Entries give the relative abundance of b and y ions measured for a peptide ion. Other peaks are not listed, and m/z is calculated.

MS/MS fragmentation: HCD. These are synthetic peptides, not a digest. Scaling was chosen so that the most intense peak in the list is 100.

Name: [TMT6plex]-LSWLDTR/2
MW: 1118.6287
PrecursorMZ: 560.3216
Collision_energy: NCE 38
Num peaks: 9
175.1190 9 y1
276.1666 100 y2
343.2543 10 b1
430.2863 9 b2
616.3656 8 b3
729.4497 5 b4
777.3890 3 y6
844.4766 33 b5
945.5243 1 b6

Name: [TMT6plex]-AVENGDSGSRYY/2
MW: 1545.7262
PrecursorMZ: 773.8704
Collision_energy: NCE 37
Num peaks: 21
182.0812 10 y1
301.2073 38 b1
345.1445 8 y2
400.2757 22 b2
501.2456 3 y3
529.3184 24 b3
601.8018 15 b10 2+
643.3613 11 b4
645.2991 6 y5
683.3334 4 b11 2+
700.3827 8 b5
732.3311 100 y6
815.4097 64 b6
847.3581 3 y7
902.4417 11 b7
904.3795 6 y8
959.4631 11 b8
1018.4225 21 y9
1046.4952 9 b9
1147.4651 15 y10
1246.5334 17 y11

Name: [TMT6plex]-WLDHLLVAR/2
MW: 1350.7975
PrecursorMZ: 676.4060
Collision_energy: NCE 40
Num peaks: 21
175.1190 69 y1
246.1561 10 y2
345.2245 7 y3
391.2133 100 b4 2+
416.2495 32 b1
447.7554 57 b5 2+
458.3085 10 y4
468.7849 1 y8 2+
504.2974 24 b6 2+
529.3336 12 b2
553.8316 5 b7 2+
571.3926 8 y5
589.3502 2 b8 2+
644.3605 79 b3
708.4515 98 y6
781.4194 31 b4
823.4785 11 y7
894.5035 10 b5
936.5625 16 y8
1007.5876 8 b6
1106.6560 4 b7

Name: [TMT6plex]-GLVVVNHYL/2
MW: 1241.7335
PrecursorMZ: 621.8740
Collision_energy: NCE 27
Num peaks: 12
295.1652 8 y2
400.2757 1 b2
432.2242 9 y3
474.7950 100 b7 2+
499.3441 4 b3
546.2671 4 y4
556.3267 67 b8 2+
598.4125 10 b4
645.3355 1 y5
697.4810 9 b5
811.5239 28 b6
948.5828 4 b7

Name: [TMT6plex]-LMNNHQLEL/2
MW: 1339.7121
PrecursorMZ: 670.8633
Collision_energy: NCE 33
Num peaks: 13
132.1019 1 y1
343.2543 2 b1
420.2234 25 b5 2+
474.2948 2 b2
484.2527 100 b6 2+
502.2871 1 y4
540.7947 36 b7 2+
588.3377 3 b3
605.3160 43 b8 2+
639.3461 3 y5
702.3806 20 b4
839.4395 20 b5
967.4981 2 b6

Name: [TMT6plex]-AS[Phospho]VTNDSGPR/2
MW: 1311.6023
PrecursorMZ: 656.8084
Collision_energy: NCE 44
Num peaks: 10
175.1190 27 y1
272.1717 6 y2
301.2073 17 b1
329.1932 9 y3
416.2252 100 y4
468.2057 2 b2
531.2521 7 y5
645.2951 3 y6
746.3428 5 y7
845.4112 4 y8

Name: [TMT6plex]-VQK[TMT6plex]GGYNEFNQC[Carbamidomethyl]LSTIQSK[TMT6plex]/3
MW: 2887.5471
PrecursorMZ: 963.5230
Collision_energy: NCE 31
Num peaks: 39
329.2386 16 b1
376.2757 29 y1
407.7812 7 b3 2+
436.2919 3 b4 2+
457.2972 5 b2
463.3078 53 y2
464.8026 2 b5 2+
546.3343 10 b6 2+
591.3663 93 y3
603.3558 17 b7 2+
667.8771 58 b8 2+
704.4504 45 y4
741.4113 37 b9 2+
798.4327 60 b10 2+
805.4981 49 y5
814.5551 4 b3
842.4323 2 y12 2+
862.4620 70 b11 2+
892.5301 100 y6
942.4774 91 b12 2+
999.0194 49 b13 2+
1005.6142 46 y7
1042.5354 37 b14 2+
1091.6614 6 b6
1093.0592 15 b15 2+
1149.6013 17 b16 2+
1165.6448 41 y8
1205.7042 9 b7
1213.6306 10 b17 2+
1216.6359 6 y17 2+
1257.1466 4 b18 2+
1280.6652 10 y18 2+
1293.7034 15 y9
1334.7468 11 b8
1407.7463 15 y10
1481.8153 8 b9
1554.8147 6 y11
1595.8582 8 b10
1723.9167 4 b11